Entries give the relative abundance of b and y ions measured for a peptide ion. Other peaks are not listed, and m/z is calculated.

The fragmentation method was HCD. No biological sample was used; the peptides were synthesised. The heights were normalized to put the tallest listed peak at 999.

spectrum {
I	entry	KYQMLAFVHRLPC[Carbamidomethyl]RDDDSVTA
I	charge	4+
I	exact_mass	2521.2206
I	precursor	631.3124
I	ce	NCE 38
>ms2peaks
| 191.103 | 999 | "y2";
| 292.166 | 169 | "b2";
| 420.224 | 141 | "b3";
| 551.265 | 113 | "b4";
| 637.845 | 28 | "b10++";
| 639.331 | 42 | "b15+++";
| 664.349 | 70 | "b5";
| 677.673 | 28 | "b16+++";
| 716.016 | 408 | "b17+++";
| 735.386 | 70 | "b6";
| 745.026 | 183 | "b18+++";
| 771.360 | 99 | "y13++";
| 778.049 | 28 | "b19+++";
| 820.894 | 113 | "y14++";
| 882.454 | 42 | "b7";
| 894.428 | 99 | "y15++";
| 929.947 | 42 | "y16++";
| 958.493 | 56 | "b15++";
| 1073.520 | 42 | "b17++";
| 1117.036 | 56 | "b18++"
}

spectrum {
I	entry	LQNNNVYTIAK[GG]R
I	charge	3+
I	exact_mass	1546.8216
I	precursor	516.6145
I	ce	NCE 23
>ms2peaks
| 175.119 | 150 | "y1";
| 242.150 | 240 | "b2";
| 301.193 | 140 | "y4++";
| 351.716 | 140 | "y5++";
| 417.257 | 240 | "y2";
| 433.248 | 190 | "y6++";
| 488.294 | 869 | "y3";
| 584.279 | 490 | "b5";
| 601.378 | 559 | "y4";
| 653.847 | 450 | "y10++";
| 683.347 | 679 | "b6";
| 702.426 | 999 | "y5";
| 717.876 | 120 | "y11++";
| 846.410 | 170 | "b7";
| 865.489 | 539 | "y6";
| 947.458 | 160 | "b8"
}

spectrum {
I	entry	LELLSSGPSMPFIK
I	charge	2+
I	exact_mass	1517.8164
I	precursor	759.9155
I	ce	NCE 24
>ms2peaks
| 147.113 | 100 | "y1";
| 243.134 | 759 | "b2";
| 260.197 | 50 | "y2";
| 356.218 | 949 | "b3";
| 407.265 | 20 | "y3";
| 469.302 | 210 | "b4";
| 482.252 | 20 | "y9++";
| 504.318 | 529 | "y4";
| 525.768 | 40 | "y10++";
| 556.334 | 90 | "b5";
| 582.310 | 40 | "y11++";
| 635.359 | 40 | "y5";
| 638.852 | 170 | "y12++";
| 643.366 | 50 | "b6";
| 700.388 | 50 | "b7";
| 703.373 | 20 | "y13++";
| 722.391 | 20 | "y6";
| 819.443 | 370 | "y7";
| 876.465 | 500 | "y8";
| 963.497 | 500 | "y9";
| 1015.513 | 70 | "b10";
| 1050.529 | 999 | "y10";
| 1163.613 | 330 | "y11";
| 1259.634 | 20 | "b12";
| 1276.697 | 140 | "y12";
| 1372.718 | 20 | "b13"
}